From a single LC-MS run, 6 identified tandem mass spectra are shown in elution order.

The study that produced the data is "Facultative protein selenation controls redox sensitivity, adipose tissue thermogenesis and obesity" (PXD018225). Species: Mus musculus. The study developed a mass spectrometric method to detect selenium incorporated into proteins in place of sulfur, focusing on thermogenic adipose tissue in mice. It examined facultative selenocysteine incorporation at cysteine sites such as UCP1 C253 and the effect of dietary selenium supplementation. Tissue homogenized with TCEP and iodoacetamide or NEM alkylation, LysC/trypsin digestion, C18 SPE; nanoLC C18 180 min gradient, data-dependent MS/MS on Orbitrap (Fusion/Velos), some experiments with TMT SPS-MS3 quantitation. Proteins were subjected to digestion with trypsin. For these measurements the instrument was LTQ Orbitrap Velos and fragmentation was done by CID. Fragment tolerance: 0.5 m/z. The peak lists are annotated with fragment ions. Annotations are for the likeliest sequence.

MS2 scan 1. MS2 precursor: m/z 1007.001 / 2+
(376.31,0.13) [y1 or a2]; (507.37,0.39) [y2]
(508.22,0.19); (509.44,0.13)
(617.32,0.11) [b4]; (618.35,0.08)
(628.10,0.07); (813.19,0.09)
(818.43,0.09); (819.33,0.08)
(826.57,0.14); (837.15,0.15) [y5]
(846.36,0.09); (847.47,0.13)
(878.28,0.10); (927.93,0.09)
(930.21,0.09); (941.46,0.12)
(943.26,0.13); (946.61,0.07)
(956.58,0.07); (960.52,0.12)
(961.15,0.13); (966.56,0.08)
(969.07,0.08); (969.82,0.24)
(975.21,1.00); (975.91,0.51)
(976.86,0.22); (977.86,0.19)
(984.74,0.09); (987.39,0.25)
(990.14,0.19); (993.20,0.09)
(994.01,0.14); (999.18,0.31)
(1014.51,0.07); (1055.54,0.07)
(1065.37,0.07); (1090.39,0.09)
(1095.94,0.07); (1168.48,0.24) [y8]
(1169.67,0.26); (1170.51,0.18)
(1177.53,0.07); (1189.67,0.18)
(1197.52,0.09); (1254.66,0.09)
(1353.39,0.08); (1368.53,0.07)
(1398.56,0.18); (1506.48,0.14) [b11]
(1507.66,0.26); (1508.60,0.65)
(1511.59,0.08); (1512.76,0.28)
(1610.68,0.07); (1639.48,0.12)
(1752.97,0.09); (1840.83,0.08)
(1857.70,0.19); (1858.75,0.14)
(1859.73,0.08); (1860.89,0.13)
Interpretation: (tmt)-SSVNC(nem)PFSSQDMK(tmt), probability 90%
Elemental formula: C80[13C]8H139N19[15N]2O28S2
Bonds covered: 4 of 12
Source protein: ATP-dependent RNA helicase A (Dhx9, O70133)
Protein positions: 1027-1039
Order not fixed by the main ion series: S1-N4, P6-S8, S9-D11, M12-K13

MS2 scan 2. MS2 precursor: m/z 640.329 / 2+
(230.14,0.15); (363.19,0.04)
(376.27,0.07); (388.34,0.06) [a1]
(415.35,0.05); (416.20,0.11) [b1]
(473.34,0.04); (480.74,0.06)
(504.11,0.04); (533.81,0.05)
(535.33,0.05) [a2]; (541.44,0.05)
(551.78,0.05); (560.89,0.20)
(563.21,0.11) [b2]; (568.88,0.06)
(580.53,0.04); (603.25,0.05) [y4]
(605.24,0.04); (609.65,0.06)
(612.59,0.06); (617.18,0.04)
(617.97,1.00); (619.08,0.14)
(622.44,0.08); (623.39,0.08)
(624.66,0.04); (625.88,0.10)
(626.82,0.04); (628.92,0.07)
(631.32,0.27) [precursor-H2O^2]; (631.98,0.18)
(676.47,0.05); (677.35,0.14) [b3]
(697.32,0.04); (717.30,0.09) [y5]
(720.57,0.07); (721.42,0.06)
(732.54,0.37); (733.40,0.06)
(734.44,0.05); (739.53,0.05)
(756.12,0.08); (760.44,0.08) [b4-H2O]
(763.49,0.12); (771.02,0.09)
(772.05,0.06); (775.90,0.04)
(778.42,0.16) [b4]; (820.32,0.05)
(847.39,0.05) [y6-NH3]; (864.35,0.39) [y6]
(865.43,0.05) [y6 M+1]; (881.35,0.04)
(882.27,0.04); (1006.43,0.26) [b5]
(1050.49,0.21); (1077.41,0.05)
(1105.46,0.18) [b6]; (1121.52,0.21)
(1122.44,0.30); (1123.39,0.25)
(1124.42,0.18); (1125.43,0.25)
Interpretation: (tmt)-WFNTC(nem)VR, probability 98%
Elemental formula: C56[13C]4H87N14[15N]O14S
Bonds covered: 6 of 6
Source protein: Valine--tRNA ligase (Vars1, Q9Z1Q9)
Protein positions: 190-196
Order not fixed by the main ion series: none

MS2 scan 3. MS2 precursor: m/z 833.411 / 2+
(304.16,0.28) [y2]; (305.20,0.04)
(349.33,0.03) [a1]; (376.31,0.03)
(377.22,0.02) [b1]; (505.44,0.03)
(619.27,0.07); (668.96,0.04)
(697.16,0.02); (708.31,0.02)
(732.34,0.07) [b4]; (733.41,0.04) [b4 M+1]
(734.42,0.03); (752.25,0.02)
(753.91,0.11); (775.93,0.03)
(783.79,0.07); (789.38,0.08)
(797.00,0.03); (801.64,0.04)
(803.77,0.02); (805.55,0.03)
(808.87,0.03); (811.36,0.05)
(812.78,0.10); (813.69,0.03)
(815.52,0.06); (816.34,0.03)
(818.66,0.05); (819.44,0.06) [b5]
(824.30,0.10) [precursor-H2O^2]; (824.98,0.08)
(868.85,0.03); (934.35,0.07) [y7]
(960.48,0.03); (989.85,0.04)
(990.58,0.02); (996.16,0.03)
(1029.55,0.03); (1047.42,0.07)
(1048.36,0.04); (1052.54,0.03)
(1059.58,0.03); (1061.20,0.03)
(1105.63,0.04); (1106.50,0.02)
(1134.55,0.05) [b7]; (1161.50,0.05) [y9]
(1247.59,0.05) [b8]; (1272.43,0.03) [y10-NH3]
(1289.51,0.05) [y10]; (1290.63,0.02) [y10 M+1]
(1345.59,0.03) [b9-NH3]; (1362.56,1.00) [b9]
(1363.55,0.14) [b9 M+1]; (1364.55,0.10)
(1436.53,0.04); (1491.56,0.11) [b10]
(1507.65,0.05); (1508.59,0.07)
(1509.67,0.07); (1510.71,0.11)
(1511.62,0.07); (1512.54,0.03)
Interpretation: (tmt)-FQNLSC(nem)SLDER, probability 99%
Elemental formula: C68[13C]4H113N18[15N]O24S
Bonds covered: 8 of 10
Source protein: Microtubule-actin cross-linking factor 1, isoforms 1/2/3/4 (Macf1, Q9QXZ0)
Protein positions: 4055-4065
Order not fixed by the main ion series: N3-L4, C6-S7

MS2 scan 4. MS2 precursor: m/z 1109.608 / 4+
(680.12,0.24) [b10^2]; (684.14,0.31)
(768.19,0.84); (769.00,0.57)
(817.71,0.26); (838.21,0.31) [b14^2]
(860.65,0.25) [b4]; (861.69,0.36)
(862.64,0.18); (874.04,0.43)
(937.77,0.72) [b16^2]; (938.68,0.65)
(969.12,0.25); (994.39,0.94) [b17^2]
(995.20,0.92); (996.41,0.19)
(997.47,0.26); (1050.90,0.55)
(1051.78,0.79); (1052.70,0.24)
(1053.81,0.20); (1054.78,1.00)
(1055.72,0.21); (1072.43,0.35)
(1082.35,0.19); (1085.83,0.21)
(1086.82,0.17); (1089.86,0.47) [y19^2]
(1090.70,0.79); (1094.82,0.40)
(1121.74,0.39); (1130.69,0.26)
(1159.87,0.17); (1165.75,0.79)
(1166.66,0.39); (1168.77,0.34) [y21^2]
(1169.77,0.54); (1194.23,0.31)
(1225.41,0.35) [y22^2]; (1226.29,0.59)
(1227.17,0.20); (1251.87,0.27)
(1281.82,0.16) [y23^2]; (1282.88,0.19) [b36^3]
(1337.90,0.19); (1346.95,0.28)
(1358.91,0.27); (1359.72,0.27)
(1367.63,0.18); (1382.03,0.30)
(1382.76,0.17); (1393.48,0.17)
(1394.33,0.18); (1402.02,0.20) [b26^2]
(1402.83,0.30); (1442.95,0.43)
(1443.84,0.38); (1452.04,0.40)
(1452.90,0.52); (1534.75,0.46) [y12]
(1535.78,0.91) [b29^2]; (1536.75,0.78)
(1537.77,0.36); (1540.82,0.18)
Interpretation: (tmt)-TK(tmt)GDTPASAASTGAAQIISAAGDTLSVPAPAVQHEDTIK(tmt), probability 90%
Elemental formula: C183[13C]12H323N48[15N]3O65
Bonds covered: 11 of 38
Source protein: MICOS complex subunit Mic60 (Immt, Q8CAQ8)
Protein positions: 131-169
Order not fixed by the main ion series: T1-D4, T5-A10, S11-A14, A15-Q16, S19-A20, A21-S26, P28-A29, P30-D36, T37-K39

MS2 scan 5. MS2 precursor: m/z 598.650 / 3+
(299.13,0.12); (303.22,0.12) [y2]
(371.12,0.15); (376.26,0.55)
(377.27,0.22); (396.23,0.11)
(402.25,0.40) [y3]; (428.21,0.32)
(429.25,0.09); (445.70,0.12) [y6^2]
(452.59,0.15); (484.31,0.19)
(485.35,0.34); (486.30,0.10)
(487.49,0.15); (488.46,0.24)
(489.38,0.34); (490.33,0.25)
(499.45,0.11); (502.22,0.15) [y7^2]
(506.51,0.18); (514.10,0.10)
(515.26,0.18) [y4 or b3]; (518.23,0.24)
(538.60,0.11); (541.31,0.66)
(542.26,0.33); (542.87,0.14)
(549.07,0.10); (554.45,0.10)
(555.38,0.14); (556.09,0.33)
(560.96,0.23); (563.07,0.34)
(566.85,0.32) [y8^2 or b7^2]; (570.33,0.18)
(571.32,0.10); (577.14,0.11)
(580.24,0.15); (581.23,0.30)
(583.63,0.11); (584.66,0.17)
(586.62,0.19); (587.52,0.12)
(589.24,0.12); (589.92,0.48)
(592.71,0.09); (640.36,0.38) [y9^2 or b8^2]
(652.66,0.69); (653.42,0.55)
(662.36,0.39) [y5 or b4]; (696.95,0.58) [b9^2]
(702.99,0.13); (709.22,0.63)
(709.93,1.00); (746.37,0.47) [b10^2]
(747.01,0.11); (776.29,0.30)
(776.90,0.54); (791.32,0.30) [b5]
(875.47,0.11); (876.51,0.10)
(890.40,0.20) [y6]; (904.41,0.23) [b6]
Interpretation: (tmt)-GMPFELC(nem)FLVQR, probability 90%
Elemental formula: C80[13C]4H129N18[15N]O20S2
Bonds covered: 4 of 11
Source protein: Galectin-9 (Lgals9, O08573)
Protein positions: 95-106
Order not fixed by the main ion series: G1-E5, C7-L9, Q11-R12

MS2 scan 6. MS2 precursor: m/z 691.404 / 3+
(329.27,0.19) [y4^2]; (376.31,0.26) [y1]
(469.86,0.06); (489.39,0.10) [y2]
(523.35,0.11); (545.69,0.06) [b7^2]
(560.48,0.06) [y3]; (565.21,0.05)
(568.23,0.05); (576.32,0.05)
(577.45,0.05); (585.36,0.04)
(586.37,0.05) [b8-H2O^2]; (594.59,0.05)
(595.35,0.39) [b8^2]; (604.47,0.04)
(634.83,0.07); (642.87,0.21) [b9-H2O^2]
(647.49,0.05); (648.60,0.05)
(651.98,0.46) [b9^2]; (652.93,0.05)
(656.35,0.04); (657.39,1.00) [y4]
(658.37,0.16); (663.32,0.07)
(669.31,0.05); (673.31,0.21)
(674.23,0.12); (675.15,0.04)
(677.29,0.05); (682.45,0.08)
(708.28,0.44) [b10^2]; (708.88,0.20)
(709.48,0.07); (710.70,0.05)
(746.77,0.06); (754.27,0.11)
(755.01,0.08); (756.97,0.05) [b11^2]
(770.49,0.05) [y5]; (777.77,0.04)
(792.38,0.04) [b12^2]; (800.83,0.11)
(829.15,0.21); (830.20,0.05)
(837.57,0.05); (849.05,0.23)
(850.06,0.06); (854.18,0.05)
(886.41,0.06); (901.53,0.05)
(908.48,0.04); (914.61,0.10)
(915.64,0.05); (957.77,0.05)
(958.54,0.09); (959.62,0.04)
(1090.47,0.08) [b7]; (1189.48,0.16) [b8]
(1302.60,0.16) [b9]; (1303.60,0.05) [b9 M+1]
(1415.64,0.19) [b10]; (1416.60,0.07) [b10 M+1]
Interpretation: (tmt)-FGLEGC(nem)EVLIPALK(tmt), probability 99%
Elemental formula: C91[13C]8H160N18[15N]2O25S
Bonds covered: 7 of 13
Source protein: 2-oxoglutarate dehydrogenase complex component E1 (Ogdh, Q60597)
Protein positions: 278-291
Order not fixed by the main ion series: F1-E7